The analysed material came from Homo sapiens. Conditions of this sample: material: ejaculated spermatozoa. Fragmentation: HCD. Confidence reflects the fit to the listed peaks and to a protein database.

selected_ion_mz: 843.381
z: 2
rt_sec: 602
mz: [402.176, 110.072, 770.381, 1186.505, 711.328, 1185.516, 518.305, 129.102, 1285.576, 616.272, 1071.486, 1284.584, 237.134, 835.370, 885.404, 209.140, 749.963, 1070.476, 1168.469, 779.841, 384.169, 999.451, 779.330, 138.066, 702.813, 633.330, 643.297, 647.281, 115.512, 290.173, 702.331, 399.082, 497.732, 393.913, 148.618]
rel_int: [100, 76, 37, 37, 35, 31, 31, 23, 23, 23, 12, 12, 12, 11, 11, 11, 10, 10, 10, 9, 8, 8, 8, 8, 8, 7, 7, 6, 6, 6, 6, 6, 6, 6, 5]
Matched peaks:
- 518.305: y4
- 633.330: y5
- 770.381: y6
- 885.404: y7
- 999.451: y8
- 1185.516: y10
- 1284.584: y11
- 711.328: y12²⁺
- 402.176: b3
- 616.272: b5
- 1168.469: b10
- 129.102: y1-H2O
- 702.331: y12-H2O²⁺
- 702.813: y12-NH3²⁺
- 384.169: b3-H2O
- 209.140: int HV-CO
- 237.134: int HV
- 110.072: Imm-H
Possible identities:
#1 TYHVDANDHDQSRK: confident, 99%
Modifications: none
Theoretical neutral mass: 1684.7554 Da
Explained intensity: 72%
Bond coverage: 9 of 13
Protein's organism: Homo sapiens
Observed mass: 1684.747 Da